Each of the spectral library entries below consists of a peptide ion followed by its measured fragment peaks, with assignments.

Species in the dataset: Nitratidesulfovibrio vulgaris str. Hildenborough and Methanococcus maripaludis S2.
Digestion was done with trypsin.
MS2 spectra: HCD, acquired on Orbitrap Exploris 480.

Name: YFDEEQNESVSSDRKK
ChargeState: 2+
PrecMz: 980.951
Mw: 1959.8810
MZ: [108.053, 108.988, 108.998, 109.043, 109.054, 109.109, 120.081, 136.076, 245.078, 275.208, 283.145, 311.140, 374.120, 392.146, 426.166, 431.309, 521.193, 527.215, 537.191, 546.338, 555.211, 574.297, 633.370, 639.328, 684.250, 694.840, 703.852, 720.401, 759.369, 759.862, 768.371, 812.307, 816.880, 817.372, 819.473, 825.884, 890.430, 890.920, 899.419, 901.485, 906.502, 907.892, 908.374, 916.905, 917.403, 926.355, 962.949, 963.438, 964.421, 971.945, 972.442, 1035.546, 1038.377, 1055.391, 1131.555, 1132.572, 1143.647, 1149.589, 1260.611, 1277.647, 1279.626, 1389.662, 1406.689, 1650.761]
RelativeIntensity: [39, 40, 135, 74, 232, 84, 68, 209, 59, 52, 316, 117, 124, 53, 192, 361, 53, 57, 51, 74, 115, 73, 134, 42, 107, 43, 94, 513, 87, 152, 344, 66, 40, 100, 115, 324, 40, 51, 154, 78, 401, 60, 98, 164, 247, 45, 51, 204, 76, 426, 999, 210, 43, 75, 52, 55, 43, 306, 96, 238, 49, 40, 114, 84]
assignment: [null, null, null, null, null, null, "imm. F", "imm. Y", "internal DE", "y_2", "a_2", "b_2", "internal DEE", "internal FDE", "b_3", "y_3", "internal FDEE", "a_4", null, "y_4", "b_4", null, "y_5", "y_11^2", "b_5", "y_12-H2O^2", "y_12^2", "y_6", "y_13-H2O^2", "y_13-NH3^2", "y_13^2", "b_6", "y_14-H2O^2", "y_14-NH3^2", "y_7", "y_14^2", null, null, "y_15^2", null, "y_8", "b_15^2", null, null, null, "b_7", null, null, null, "parent-H2O^2", "parent-NH3^2", "y_9", "b_8-NH3", "b_8", null, "y_10-NH3", null, "y_10", "y_11-NH3", "y_11", null, "y_12-NH3", "y_12", "y_14"]
Assignment confidence: secure

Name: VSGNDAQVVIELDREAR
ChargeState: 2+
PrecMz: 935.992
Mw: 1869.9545
MZ: [103.993, 104.002, 104.044, 104.047, 104.058, 104.113, 110.072, 120.081, 129.103, 147.113, 175.120, 185.129, 246.157, 375.200, 473.199, 514.270, 531.302, 655.273, 672.296, 693.367, 699.891, 754.342, 757.402, 759.407, 771.364, 772.356, 823.415, 842.938, 843.436, 843.898, 850.437, 870.438, 871.433, 886.948, 887.460, 892.458, 896.972, 914.978, 918.480, 918.958, 926.983, 927.479, 983.522, 984.516, 1001.522, 1026.527, 1072.487, 1083.578, 1085.558, 1100.611, 1112.569, 1117.030, 1154.597, 1182.642, 1183.620, 1266.641, 1267.677, 1268.663, 1310.703, 1340.696, 1368.616, 1369.631, 1625.821, 1626.816]
RelativeIntensity: [78, 323, 46, 56, 524, 170, 132, 49, 233, 54, 256, 56, 462, 120, 48, 59, 511, 69, 100, 97, 999, 60, 56, 85, 130, 63, 68, 92, 123, 54, 63, 97, 157, 148, 81, 47, 69, 58, 145, 86, 306, 805, 57, 143, 51, 59, 49, 143, 58, 72, 49, 69, 76, 92, 63, 55, 55, 52, 48, 51, 55, 77, 105, 145]
assignment: [null, null, null, null, null, null, null, null, null, null, "y_1", null, "y_2", "y_3", "b_5", "y_4-NH3", "y_4", "b_7-NH3", "b_7", null, "y_12^2", "b_8-NH3", "y_13^2", "y_6", "b_8", null, null, "y_15^2", "y_15^2 iso1", null, null, "b_9", "y_7-NH3", null, null, null, null, null, null, null, "parent-H2O^2", "parent-NH3^2", "b_10", "y_8-NH3", null, null, null, "y_9-NH3", null, "y_9", "b_11", null, null, "y_10-NH3", null, null, null, null, "y_11-NH3", null, null, null, "b_15", "b_15 iso1"]
Assignment confidence: secure

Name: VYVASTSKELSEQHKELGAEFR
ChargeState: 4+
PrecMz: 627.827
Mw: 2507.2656
MZ: [110.071, 129.103, 136.076, 143.118, 147.113, 171.114, 175.120, 215.141, 235.145, 244.165, 245.172, 263.140, 322.188, 445.190, 453.239, 458.781, 534.808, 543.793, 560.782, 579.289, 597.299, 601.310, 601.653, 610.316, 611.266, 611.362, 618.824, 619.312, 621.982, 622.663, 630.408, 692.377, 692.687, 710.367, 715.867, 716.366, 743.490, 743.724, 749.388, 751.435, 762.893, 766.435, 772.409, 803.426, 803.743, 821.419, 822.457, 836.932, 837.422, 856.926, 879.518, 900.989, 905.492, 944.483, 944.996, 949.517, 995.522, 1010.501, 1011.493, 1012.539, 1038.530, 1074.068, 1074.552, 1126.545]
RelativeIntensity: [224, 882, 795, 204, 204, 141, 188, 138, 915, 303, 115, 447, 172, 105, 191, 101, 451, 143, 243, 168, 141, 280, 158, 160, 135, 124, 291, 453, 152, 106, 106, 135, 272, 109, 143, 807, 149, 116, 999, 114, 108, 200, 134, 134, 315, 233, 126, 158, 100, 103, 129, 107, 110, 185, 100, 174, 117, 104, 202, 178, 234, 105, 191, 175]
assignment: ["imm. H", null, "imm. Y", "internal VA-CO", null, "internal VA", "y_1", null, "a_2", null, null, "b_2", "y_2", null, null, null, null, "y_9^2", null, "y_5", null, null, null, null, null, null, null, null, null, null, null, "y_6", "y_18^3", null, "y_12^2", "y_19^3", null, null, "y_20^3", null, null, null, "y_13^2", null, "y_21^3", "y_7", null, "y_14^2", null, null, null, null, null, "y_16^2", null, "y_8", null, null, null, null, "y_18^2", null, null, null]
Assignment confidence: secure

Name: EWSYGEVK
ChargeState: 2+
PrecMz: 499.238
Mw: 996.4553
MZ: [101.072, 102.055, 110.072, 112.087, 120.081, 127.087, 129.103, 130.066, 130.085, 132.081, 136.076, 147.113, 153.066, 155.082, 157.061, 159.092, 175.120, 177.103, 185.166, 187.071, 187.090, 199.181, 213.161, 223.109, 226.156, 227.176, 229.131, 246.183, 251.104, 254.151, 270.125, 279.098, 280.109, 285.230, 286.143, 288.135, 297.194, 298.120, 308.124, 325.189, 326.244, 350.137, 385.154, 409.174, 432.247, 437.168, 465.246, 481.290, 482.274, 501.263, 557.281, 558.284, 570.337, 595.311, 664.338, 670.366, 671.369, 682.344, 698.427, 783.454, 784.455, 812.477, 832.386, 868.431]
RelativeIntensity: [71, 55, 39, 39, 56, 43, 190, 429, 81, 120, 465, 194, 41, 95, 189, 61, 404, 34, 292, 34, 94, 82, 311, 130, 35, 35, 59, 269, 96, 113, 481, 52, 131, 38, 47, 192, 58, 246, 45, 84, 84, 74, 78, 37, 535, 120, 46, 89, 486, 55, 360, 386, 177, 349, 41, 195, 353, 999, 34, 127, 407, 59, 100, 43]
assignment: [null, "a_1", null, null, null, null, "y_1-H2O", null, "y_1-NH3", null, "imm. Y", "y_1", null, null, null, "imm. W", null, null, null, null, null, null, null, null, null, null, null, "y_2", null, null, null, null, null, null, "internal GEV", "a_2", null, "b_2-H2O", "internal SYG", null, null, "internal YGE", "b_3-H2O", null, "y_4", "internal SYGE", null, null, null, null, null, null, null, "y_5", "y_6-H2O", null, null, "y_6", null, null, null, null, null, "y_7"]
Assignment confidence: secure

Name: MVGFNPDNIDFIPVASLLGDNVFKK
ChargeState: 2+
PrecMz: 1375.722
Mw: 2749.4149
MZ: [152.871, 154.206, 203.122, 231.117, 276.170, 283.113, 288.139, 319.140, 327.132, 407.212, 412.218, 422.279, 440.216, 504.227, 549.252, 554.264, 555.243, 635.388, 702.314, 741.326, 750.404, 758.355, 761.333, 799.354, 807.447, 815.393, 857.397, 858.354, 873.382, 875.369, 920.520, 929.436, 966.522, 971.434, 988.458, 1101.599, 1102.093, 1103.494, 1120.649, 1158.625, 1159.111, 1191.672, 1197.620, 1250.572, 1260.677, 1261.160, 1344.659, 1345.717, 1346.649, 1358.693, 1363.645, 1366.787, 1367.242, 1367.708, 1369.759, 1370.772, 1387.799, 1500.883, 1647.966, 1648.938, 1663.866, 1763.015, 1763.982, 1877.050]
RelativeIntensity: [50, 46, 66, 61, 38, 36, 59, 68, 68, 101, 35, 46, 69, 38, 148, 46, 136, 166, 82, 37, 39, 41, 66, 36, 152, 116, 36, 75, 38, 40, 102, 37, 47, 114, 82, 125, 187, 59, 133, 43, 42, 111, 39, 73, 39, 45, 55, 43, 54, 45, 93, 58, 163, 87, 53, 61, 999, 131, 107, 56, 38, 155, 144, 40]
assignment: [null, null, "a_2", "b_2", "internal FK", null, "b_3", "internal GFN", "internal NPD", null, null, "y_3", "internal PDNI", null, "b_5", null, "internal PDNID", "y_5", "internal PDNIDF", null, "y_6", null, "b_7", null, "y_7", null, null, "b_8-NH3", null, "b_8", "y_8", null, null, "b_9-NH3", "b_9", "y_20^2", "y_20^2 iso1", "b_10", "y_10", "y_21^2", null, "y_11", null, "b_11", "y_23^2", null, null, null, null, null, "b_12", null, null, null, null, "y_13-NH3", "y_13", "y_14", "y_15", null, null, null, null, null]
Assignment confidence: secure

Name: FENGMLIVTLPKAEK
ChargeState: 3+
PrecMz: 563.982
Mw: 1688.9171
MZ: [102.055, 104.053, 120.081, 129.102, 132.102, 136.076, 147.114, 172.072, 173.130, 183.114, 185.166, 186.092, 187.145, 199.182, 201.124, 219.135, 226.155, 229.120, 233.150, 249.124, 275.118, 277.119, 301.117, 302.154, 303.112, 338.147, 347.194, 399.172, 414.145, 416.197, 426.239, 443.277, 449.778, 475.290, 499.819, 503.229, 512.252, 528.217, 529.284, 531.292, 554.328, 556.361, 572.342, 579.226, 621.881, 640.354, 644.375, 650.388, 675.277, 685.425, 692.303, 707.411, 771.938, 781.297, 785.476, 786.474, 788.372, 805.392, 807.441, 885.543, 894.381, 898.548, 998.628, 1111.712]
RelativeIntensity: [63, 112, 999, 114, 81, 61, 58, 69, 54, 30, 31, 45, 62, 44, 146, 61, 87, 42, 45, 534, 41, 263, 38, 70, 262, 31, 85, 54, 41, 169, 72, 78, 64, 32, 68, 39, 35, 56, 36, 47, 46, 54, 679, 40, 31, 30, 51, 48, 58, 165, 92, 73, 52, 49, 56, 565, 38, 45, 33, 625, 49, 94, 360, 151]
assignment: ["imm. E", "imm. M", "imm. F", "y_1-H2O", null, null, "y_1", "internal NG", "internal VT-CO", "internal VT-H2O", null, null, null, null, "internal VT", null, "internal PK", null, null, "a_2", null, "b_2", "internal ENG", "internal GML", "internal NGM", null, "y_3", null, null, "internal NGML", "internal PKAE", "y_8^2", null, "y_4", "y_9^2", null, null, null, null, null, "y_5-H2O", "y_10^2", "y_5", "b_5", "y_11^2", null, null, "y_12^2", "b_6-NH3", "y_6", "b_6", "y_13^2", "y_14^2", null, null, "y_7", "b_7-NH3", "b_7", null, "y_8", null, null, "y_9", "y_10"]
Assignment confidence: secure